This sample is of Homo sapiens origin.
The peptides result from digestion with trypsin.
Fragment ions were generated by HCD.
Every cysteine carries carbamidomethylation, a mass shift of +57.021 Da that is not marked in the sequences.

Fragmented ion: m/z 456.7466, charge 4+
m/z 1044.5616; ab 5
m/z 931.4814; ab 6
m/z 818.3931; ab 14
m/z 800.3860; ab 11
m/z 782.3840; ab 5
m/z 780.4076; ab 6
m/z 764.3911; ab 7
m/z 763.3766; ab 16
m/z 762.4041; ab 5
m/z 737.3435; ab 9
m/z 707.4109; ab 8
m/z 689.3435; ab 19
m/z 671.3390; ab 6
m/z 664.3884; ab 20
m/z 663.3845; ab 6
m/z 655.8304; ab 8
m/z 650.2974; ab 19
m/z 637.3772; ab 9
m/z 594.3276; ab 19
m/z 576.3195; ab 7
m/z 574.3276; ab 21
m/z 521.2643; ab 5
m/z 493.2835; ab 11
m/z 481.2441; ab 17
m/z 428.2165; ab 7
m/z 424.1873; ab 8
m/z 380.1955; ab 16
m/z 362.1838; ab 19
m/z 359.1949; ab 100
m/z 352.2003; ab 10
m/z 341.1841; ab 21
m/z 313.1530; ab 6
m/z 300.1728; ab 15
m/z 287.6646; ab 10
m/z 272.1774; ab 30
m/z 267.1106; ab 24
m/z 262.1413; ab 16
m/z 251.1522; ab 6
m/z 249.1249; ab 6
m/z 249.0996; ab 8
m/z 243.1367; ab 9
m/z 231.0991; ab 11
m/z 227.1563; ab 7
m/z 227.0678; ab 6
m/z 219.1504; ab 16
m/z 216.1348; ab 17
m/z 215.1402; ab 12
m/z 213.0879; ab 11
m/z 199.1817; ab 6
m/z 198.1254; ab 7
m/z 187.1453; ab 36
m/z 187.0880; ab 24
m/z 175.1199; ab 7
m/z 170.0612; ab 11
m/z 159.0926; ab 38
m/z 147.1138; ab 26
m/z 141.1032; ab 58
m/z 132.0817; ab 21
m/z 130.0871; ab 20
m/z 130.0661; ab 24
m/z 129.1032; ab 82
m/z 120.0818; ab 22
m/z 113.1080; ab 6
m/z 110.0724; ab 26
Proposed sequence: LWTIHELLQ(deam)DSKPDK [0.99]
Chemical formula: C83H130N20O26
Monoisotopic mass: 1822.9465 Da
Precursor mass error: +5.9 ppm
From protein: Coiled-coil domain-containing protein 107 (CCDC107, Q8WV48)
Species: Homo sapiens
Neutral mass: 1822.957 Da
Assignments: H immonium at 110.0724, y1-H2O+ at 129.1032, y1-NH3+ at 130.0871, y1+ at 147.1138, W immonium at 159.0926, y2+ at 262.1413, a2+ at 272.1774, y5++ at 287.6646, b2+ at 300.1728, y3-H2O+ at 341.1841, internal TIH at 352.2003, y3+ at 359.1949, internal IHE-H2O at 362.1838, internal IHE at 380.1955, internal DSKP at 428.2165, internal TIHE at 481.2441, internal IHEL at 493.2835, y5+ at 574.3276, y11++ at 655.8304, y6-H2O+ at 671.3390, y6+ at 689.3435, b6-H2O+ at 762.4041, b6+ at 780.4076, y7-H2O+ at 800.3860, y7+ at 818.3931, y8+ at 931.4814, y9+ at 1044.5616